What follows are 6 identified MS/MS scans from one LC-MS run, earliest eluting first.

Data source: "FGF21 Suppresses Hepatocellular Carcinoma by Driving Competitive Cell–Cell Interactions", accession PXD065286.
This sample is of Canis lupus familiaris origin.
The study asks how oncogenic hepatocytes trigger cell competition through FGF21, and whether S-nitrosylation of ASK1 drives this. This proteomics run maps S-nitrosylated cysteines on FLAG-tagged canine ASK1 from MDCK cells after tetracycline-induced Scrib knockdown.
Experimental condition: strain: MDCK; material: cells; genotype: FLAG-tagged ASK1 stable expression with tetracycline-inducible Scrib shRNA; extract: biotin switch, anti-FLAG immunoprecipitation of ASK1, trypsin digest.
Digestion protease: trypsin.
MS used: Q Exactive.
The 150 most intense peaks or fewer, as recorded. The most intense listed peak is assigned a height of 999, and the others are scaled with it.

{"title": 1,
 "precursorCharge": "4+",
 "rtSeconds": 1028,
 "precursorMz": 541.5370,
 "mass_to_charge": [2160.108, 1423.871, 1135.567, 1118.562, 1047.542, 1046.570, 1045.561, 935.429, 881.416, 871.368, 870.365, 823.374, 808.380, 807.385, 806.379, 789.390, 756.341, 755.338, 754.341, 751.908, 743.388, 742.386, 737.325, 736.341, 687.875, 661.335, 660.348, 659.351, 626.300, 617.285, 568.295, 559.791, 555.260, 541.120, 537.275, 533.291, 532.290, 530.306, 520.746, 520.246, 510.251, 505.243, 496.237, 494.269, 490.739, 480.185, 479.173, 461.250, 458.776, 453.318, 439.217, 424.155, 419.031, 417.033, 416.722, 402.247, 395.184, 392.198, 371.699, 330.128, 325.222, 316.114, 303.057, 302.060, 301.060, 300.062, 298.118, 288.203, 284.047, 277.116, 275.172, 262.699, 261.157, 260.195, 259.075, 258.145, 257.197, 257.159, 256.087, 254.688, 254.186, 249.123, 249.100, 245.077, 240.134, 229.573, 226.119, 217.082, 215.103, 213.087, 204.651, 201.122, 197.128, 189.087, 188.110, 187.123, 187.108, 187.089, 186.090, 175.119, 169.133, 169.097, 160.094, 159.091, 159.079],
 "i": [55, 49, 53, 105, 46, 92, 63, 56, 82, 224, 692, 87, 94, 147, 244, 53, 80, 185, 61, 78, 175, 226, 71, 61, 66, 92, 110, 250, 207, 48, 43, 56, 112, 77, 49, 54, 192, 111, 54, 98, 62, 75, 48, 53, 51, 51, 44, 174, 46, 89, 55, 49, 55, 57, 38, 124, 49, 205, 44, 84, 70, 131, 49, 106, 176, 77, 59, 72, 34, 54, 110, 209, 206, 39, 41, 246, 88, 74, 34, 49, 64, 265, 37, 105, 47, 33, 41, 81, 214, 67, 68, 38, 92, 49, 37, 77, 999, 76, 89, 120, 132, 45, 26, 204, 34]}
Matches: {"KKPVVSAQLHGGGDQEAWQK": 0.90}
Peak labels: 159.091 is imm W, 160.094 is imm W 13C, 257.159 is y2-H2O, 257.197 is b2, 258.145 is y2-NH3, 275.172 is y2, 453.318 is b4, 461.250 is y3, 532.290 is y4, 533.291 is y4 13C, 568.295 is b17+++, 661.335 is y5, 687.875 is b14++, 751.908 is b15++, 789.390 is y6, 806.379 is y15++

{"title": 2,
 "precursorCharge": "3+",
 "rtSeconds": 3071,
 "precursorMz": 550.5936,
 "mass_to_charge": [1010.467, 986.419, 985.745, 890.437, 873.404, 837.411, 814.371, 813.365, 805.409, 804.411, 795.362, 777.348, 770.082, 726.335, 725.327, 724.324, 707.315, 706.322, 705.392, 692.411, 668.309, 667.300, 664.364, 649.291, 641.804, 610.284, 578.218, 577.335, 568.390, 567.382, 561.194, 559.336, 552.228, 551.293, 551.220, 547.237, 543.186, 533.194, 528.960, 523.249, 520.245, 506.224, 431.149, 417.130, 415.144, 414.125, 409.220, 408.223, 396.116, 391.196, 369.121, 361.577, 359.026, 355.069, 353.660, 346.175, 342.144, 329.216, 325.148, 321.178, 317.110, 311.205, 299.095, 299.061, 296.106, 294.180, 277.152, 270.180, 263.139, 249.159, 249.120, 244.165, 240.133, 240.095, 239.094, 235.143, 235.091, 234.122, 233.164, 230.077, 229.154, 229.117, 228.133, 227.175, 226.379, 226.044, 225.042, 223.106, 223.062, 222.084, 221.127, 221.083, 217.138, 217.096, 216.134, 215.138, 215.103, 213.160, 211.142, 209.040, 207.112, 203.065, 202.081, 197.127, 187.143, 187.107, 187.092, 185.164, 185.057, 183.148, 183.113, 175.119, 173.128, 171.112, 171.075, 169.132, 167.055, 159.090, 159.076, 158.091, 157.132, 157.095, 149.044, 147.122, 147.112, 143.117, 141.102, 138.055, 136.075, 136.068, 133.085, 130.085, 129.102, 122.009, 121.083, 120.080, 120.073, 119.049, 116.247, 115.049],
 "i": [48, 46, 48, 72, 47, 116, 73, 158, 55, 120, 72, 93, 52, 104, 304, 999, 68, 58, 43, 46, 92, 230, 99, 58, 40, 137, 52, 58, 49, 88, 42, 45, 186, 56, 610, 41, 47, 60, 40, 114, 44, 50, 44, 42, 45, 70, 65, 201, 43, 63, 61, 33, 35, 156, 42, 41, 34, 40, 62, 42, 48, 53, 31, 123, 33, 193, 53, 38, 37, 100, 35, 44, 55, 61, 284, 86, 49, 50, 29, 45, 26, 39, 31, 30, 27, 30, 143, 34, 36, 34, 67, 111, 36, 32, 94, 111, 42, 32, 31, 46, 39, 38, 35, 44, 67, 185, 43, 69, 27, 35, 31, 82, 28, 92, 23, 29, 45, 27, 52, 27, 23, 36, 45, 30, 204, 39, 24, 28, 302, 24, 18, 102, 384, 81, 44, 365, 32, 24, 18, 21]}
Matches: {"SKLTFSC[+45.9877]LGGSDNFK": 0.90}
Peak labels: 115.049 is int(GG), 120.080 is imm F, 121.083 is imm F 13C, 129.102 is y1-H2O, 130.085 is y1-NH3, 143.117 is int(LG-CO), 147.112 is y1, 171.112 is int(LG), 185.057 is int(SD-H2O), 187.143 is int(LT-CO), 197.127 is int(LT-H2O), 202.081 is int(GGS), 203.065 is int(SD), 215.138 is int(LT), 216.134 is b2, 217.138 is b2 13C, 228.133 is int(LGG), 230.077 is int(DN), 277.152 is y2-NH3, 294.180 is y2, 299.095 is int(SDN-H2O), 311.205 is b3-H2O, 317.110 is int(SDN), 325.148 is y6-H2O++, 329.216 is b3, 353.660 is y7-H2O++, 391.196 is y3-NH3, 408.223 is y3, 506.224 is y4-NH3, 523.249 is y4, 577.335 is b5, 610.284 is y5, 649.291 is y6-H2O, 664.364 is b6, 667.300 is y6, 668.309 is y6 13C, 706.322 is y7-H2O, 724.324 is y7, 725.327 is y7 13C, 726.335 is y7 13C2, 795.362 is b7-H2O, 813.365 is b7, 814.371 is b7 13C, 837.411 is y8, 986.419 is y9

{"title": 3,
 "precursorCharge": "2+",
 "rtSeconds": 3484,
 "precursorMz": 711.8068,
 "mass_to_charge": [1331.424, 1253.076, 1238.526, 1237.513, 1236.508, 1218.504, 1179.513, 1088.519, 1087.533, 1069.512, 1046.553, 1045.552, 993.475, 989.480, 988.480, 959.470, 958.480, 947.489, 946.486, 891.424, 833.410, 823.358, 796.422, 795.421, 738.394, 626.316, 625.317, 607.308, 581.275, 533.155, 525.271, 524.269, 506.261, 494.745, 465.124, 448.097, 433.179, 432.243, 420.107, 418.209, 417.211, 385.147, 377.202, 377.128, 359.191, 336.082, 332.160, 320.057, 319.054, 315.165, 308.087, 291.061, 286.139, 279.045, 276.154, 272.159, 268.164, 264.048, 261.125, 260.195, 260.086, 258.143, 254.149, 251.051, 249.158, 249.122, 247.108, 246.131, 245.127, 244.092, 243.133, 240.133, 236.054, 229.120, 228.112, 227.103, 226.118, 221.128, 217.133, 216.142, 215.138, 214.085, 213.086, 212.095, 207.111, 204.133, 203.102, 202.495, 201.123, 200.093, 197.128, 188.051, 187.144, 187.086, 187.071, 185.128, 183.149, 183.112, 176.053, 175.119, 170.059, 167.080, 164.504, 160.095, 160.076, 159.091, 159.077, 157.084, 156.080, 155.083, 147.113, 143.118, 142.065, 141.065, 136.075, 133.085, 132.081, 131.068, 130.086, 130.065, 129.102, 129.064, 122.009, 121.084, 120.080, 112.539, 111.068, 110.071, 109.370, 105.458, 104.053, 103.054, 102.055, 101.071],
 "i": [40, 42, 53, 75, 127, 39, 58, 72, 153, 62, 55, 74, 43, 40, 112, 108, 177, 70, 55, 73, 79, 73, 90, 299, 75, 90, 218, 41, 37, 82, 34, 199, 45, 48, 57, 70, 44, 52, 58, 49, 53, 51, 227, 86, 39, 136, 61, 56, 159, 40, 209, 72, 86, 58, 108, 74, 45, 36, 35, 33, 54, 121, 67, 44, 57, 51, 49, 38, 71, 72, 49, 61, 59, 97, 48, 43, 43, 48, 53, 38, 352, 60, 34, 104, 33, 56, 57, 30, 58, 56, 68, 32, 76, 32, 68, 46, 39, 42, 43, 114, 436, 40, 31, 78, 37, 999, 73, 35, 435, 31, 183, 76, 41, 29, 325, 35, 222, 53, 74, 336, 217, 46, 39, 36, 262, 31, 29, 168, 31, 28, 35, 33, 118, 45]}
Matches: {"WC[+45.9877]EYGLTFTEK": 0.90}
Peak labels: 102.055 is imm E, 120.080 is imm F, 121.084 is imm F 13C, 129.102 is y1-H2O, 130.086 is y1-NH3, 136.075 is imm Y, 147.113 is y1, 159.091 is imm W, 160.095 is imm W 13C, 254.149 is int(GLT-H2O), 258.143 is y2-H2O, 272.159 is int(GLT), 276.154 is y2, 308.087 is a2, 336.082 is b2, 359.191 is y3-H2O, 377.202 is y3, 465.124 is b3, 506.261 is y4-H2O, 524.269 is y4, 525.271 is y4 13C, 607.308 is y5-H2O, 625.317 is y5, 626.316 is y5 13C, 738.394 is y6, 795.421 is y7, 796.422 is y7 13C, 958.480 is y8, 1069.512 is y9-H2O, 1087.533 is y9, 1218.504 is y10-H2O, 1236.508 is y10, 1237.513 is y10 13C, 1238.526 is y10 13C2

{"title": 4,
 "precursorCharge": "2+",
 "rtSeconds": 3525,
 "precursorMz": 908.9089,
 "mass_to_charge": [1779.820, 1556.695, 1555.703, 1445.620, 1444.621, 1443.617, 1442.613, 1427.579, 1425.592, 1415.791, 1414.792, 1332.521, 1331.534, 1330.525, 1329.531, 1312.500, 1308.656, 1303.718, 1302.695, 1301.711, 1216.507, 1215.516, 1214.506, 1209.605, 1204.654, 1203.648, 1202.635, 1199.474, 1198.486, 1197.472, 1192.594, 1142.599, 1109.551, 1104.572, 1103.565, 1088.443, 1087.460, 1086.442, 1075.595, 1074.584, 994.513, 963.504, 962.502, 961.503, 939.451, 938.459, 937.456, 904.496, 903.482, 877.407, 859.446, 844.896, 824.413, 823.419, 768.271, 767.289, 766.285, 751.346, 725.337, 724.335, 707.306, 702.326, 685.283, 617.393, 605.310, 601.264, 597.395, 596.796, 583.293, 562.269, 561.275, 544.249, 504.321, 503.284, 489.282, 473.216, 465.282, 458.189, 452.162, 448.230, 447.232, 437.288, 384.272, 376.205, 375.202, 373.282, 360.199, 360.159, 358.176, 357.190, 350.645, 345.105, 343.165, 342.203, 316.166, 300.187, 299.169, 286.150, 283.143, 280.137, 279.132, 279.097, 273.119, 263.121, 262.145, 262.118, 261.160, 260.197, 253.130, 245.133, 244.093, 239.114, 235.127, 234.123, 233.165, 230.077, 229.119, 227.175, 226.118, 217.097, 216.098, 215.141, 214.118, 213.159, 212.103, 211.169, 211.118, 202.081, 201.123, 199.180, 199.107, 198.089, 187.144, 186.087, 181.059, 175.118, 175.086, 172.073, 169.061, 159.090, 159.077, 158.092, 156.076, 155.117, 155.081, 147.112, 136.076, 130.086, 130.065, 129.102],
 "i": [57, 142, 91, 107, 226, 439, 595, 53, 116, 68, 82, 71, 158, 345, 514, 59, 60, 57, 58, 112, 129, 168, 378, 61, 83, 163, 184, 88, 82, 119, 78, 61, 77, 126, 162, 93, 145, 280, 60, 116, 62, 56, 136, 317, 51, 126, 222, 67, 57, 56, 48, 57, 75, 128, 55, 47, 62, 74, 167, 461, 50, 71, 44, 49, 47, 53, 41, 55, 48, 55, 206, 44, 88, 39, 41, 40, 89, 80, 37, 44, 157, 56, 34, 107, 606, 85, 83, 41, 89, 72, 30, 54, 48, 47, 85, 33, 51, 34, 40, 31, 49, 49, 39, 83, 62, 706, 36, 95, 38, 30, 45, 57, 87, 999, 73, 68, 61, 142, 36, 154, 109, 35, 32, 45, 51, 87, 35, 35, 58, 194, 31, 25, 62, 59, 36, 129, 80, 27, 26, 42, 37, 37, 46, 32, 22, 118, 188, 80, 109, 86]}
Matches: {"NFILDQC[+45.9877]NVYNSGQR": 0.90}
Peak labels: 136.076 is imm Y, 158.092 is y1-NH3, 175.118 is y1, 186.087 is int(GQ), 199.180 is int(IL-CO), 201.123 is int(LD-CO), 202.081 is int(NS), 214.118 is int(NV), 216.098 is int(DQ-CO), 227.175 is int(IL), 229.119 is int(LD), 233.165 is int(FI-CO), 234.123 is a2, 235.127 is a2 13C, 244.093 is int(DQ), 261.160 is int(FI), 262.118 is b2, 263.121 is b2 13C, 273.119 is int(SGQ), 286.150 is y2-NH3, 342.203 is int(ILD), 357.190 is b3-H2O, 358.176 is b3-NH3, 360.199 is y3, 375.202 is b3, 376.205 is b3 13C, 447.232 is y4, 448.230 is y4 13C, 544.249 is y5-NH3, 561.275 is y5, 707.306 is y6-NH3, 724.335 is y6, 725.337 is y6 13C, 937.456 is y8, 938.459 is y8 13C, 1086.442 is y9, 1197.472 is y10-NH3, 1214.506 is y10, 1215.516 is y10 13C, 1312.500 is y11-NH3, 1329.531 is y11, 1330.525 is y11 13C, 1331.534 is y11 13C2, 1425.592 is y12-NH3, 1442.613 is y12, 1443.617 is y12 13C, 1444.621 is y12 13C2, 1445.620 is y12 13C3, 1555.703 is y13, 1556.695 is y13 13C

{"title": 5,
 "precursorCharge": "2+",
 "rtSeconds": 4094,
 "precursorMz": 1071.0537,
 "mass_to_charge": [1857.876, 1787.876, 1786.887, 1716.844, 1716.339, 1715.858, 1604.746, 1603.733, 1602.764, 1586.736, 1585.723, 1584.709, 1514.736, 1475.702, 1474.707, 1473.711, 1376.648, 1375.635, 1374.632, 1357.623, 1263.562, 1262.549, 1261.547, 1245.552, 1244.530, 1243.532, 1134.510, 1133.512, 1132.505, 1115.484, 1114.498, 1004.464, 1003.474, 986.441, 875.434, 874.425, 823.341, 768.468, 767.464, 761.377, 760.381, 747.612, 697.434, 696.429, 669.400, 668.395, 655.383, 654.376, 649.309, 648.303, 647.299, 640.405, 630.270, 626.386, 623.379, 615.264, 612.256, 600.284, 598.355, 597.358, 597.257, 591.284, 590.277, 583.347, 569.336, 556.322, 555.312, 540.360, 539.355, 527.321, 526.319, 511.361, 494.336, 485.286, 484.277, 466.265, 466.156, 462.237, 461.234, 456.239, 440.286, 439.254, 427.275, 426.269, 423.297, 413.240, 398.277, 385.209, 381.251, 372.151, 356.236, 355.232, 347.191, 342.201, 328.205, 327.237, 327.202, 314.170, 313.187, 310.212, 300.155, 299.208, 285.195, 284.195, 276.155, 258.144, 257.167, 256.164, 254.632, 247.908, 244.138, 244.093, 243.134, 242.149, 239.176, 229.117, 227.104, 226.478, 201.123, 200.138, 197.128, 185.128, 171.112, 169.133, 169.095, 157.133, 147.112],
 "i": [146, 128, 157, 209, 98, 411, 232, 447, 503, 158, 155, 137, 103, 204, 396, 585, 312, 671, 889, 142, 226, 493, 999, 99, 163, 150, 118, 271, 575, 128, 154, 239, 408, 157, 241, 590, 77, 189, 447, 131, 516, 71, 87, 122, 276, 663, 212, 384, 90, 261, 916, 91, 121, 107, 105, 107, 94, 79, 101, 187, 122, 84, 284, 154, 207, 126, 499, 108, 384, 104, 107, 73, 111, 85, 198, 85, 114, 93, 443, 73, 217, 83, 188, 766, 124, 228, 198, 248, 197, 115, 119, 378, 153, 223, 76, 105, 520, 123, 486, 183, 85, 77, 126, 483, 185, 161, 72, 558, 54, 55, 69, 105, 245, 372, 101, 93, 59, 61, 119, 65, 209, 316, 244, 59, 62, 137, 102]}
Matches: {"VAIAALEVLEEENLGENAEK": 0.99}
Peak labels: 147.112 is y1, 157.133 is int(AI-CO), 171.112 is b2, 185.128 is int(AI), 201.123 is int(EV-CO), 229.117 is int(EV), 243.134 is int(LE), 244.093 is int(EN), 244.138 is int(LE) 13C, 256.164 is int(AIA), 257.167 is int(AIA) 13C, 258.144 is y2-H2O, 276.155 is y2, 284.195 is b3, 285.195 is b3 13C, 300.155 is int(LGE), 314.170 is int(ALE), 327.202 is int(AIAA), 327.237 is a4, 328.205 is int(AIAA) 13C, 342.201 is int(LEV), 347.191 is y3, 355.232 is b4, 356.236 is b4 13C, 372.151 is int(GENA), 385.209 is int(AALE), 398.277 is a5, 413.240 is int(ALEV), 426.269 is b5, 427.275 is b5 13C, 461.234 is y4, 462.237 is y4 13C, 511.361 is a6, 539.355 is b6, 540.360 is b6 13C, 590.277 is y5, 591.284 is y5 13C, 630.270 is y6-NH3, 640.405 is a7, 647.299 is y6, 648.303 is y6 13C, 649.309 is y6 13C2, 668.395 is b7, 669.400 is b7 13C, 760.381 is y7, 767.464 is b8, 768.468 is b8 13C, 874.425 is y8, 875.434 is y8 13C, 986.441 is y9-NH3, 1003.474 is y9, 1114.498 is y10-H2O, 1115.484 is y10-NH3, 1132.505 is y10, 1133.512 is y10 13C, 1134.510 is y10 13C2, 1243.532 is y11-H2O, 1244.530 is y11-NH3, 1261.547 is y11, 1262.549 is y11 13C, 1263.562 is y11 13C2, 1357.623 is y12-NH3, 1374.632 is y12, 1375.635 is y12 13C, 1376.648 is y12 13C2, 1473.711 is y13, 1474.707 is y13 13C, 1475.702 is y13 13C2, 1585.723 is y14-NH3, 1586.736 is y14-NH3 13C, 1602.764 is y14, 1786.887 is y16, 1787.876 is y16 13C

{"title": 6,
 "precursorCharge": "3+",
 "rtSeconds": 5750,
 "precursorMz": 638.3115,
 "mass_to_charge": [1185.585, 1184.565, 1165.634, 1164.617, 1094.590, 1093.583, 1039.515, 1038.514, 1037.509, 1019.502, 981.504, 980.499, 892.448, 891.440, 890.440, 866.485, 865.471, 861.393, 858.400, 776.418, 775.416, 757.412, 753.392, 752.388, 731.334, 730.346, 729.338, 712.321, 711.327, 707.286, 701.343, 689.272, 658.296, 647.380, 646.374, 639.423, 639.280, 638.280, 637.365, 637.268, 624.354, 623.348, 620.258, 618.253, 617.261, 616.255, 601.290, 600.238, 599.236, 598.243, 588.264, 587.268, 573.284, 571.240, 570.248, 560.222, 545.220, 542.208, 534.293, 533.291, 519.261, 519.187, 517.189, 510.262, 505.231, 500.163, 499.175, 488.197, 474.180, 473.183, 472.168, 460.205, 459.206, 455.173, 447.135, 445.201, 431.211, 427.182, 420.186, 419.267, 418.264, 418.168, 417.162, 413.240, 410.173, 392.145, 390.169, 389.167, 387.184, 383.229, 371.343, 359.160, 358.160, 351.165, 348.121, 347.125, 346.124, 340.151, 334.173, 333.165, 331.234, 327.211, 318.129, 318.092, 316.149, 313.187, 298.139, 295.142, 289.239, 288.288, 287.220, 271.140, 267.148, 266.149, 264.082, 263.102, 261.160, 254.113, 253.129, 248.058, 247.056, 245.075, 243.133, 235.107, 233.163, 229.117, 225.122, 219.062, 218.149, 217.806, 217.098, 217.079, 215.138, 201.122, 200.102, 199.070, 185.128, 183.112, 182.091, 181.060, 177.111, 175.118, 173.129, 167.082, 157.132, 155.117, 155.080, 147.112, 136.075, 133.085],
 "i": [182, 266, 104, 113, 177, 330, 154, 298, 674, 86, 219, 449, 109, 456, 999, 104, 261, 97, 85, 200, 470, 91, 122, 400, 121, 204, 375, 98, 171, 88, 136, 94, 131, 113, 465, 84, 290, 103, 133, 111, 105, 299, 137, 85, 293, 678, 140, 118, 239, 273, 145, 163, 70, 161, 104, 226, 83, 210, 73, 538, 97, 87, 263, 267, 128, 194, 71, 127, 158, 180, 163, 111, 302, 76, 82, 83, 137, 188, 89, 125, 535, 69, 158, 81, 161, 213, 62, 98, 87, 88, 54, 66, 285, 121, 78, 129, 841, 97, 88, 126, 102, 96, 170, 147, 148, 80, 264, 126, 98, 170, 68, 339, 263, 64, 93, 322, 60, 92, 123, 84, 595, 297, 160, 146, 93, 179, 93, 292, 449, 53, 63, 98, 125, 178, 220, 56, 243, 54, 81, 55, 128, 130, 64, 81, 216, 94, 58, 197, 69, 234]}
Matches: {"QAAPC[+45.9877]VLFFDELDSIAK": 0.90}
Peak labels: 147.112 is y1, 157.132 is int(IA-CO), 182.091 is b2-H2O, 185.128 is int(IA), 200.102 is b2, 201.122 is y2-NH3, 215.138 is int(EL-CO), 217.079 is int(DE-CO), 218.149 is y2, 219.062 is int(PC[+45.9877]-CO), 225.122 is int(EL-H2O), 229.117 is int(LD), 233.163 is int(LF-CO), 235.107 is int(FD-CO), 243.133 is int(EL), 245.075 is int(DE), 247.056 is int(PC[+45.9877]), 248.058 is int(PC[+45.9877]) 13C, 253.129 is b3-H2O, 254.113 is b3-NH3, 261.160 is int(LF), 263.102 is int(FD), 267.148 is y5++, 271.140 is b3, 295.142 is int(FF), 298.139 is int(LDS-H2O), 316.149 is int(LDS), 318.092 is int(APC[+45.9877]), 331.234 is y3, 340.151 is int(DEL-H2O), 346.124 is int(PC[+45.9877]V), 347.125 is int(PC[+45.9877]V) 13C, 351.165 is b4-NH3, 358.160 is int(DEL), 359.160 is int(DEL) 13C, 387.184 is int(DSIA), 392.145 is int(FDE), 417.162 is int(APC[+45.9877]V), 418.168 is int(APC[+45.9877]V) 13C, 418.264 is y4, 419.267 is y4 13C, 459.206 is int(PC[+45.9877]VL), 473.183 is int(DELD), 499.175 is b5-H2O, 500.163 is b5-NH3, 505.231 is int(FDEL), 517.189 is b5, 519.261 is y9++, 533.291 is y5, 534.293 is y5 13C, 588.264 is a6, 598.243 is b6-H2O, 616.255 is b6, 617.261 is b6 13C, 646.374 is y6, 647.380 is y6 13C, 701.343 is a7, 711.327 is b7-H2O, 729.338 is b7, 730.346 is b7 13C, 757.412 is y7-H2O, 775.416 is y7, 776.418 is y7 13C, 858.400 is b8-H2O, 890.440 is y8, 891.440 is y8 13C, 892.448 is y8 13C2, 1019.502 is y9-H2O, 1037.509 is y9, 1038.514 is y9 13C, 1039.515 is y9 13C2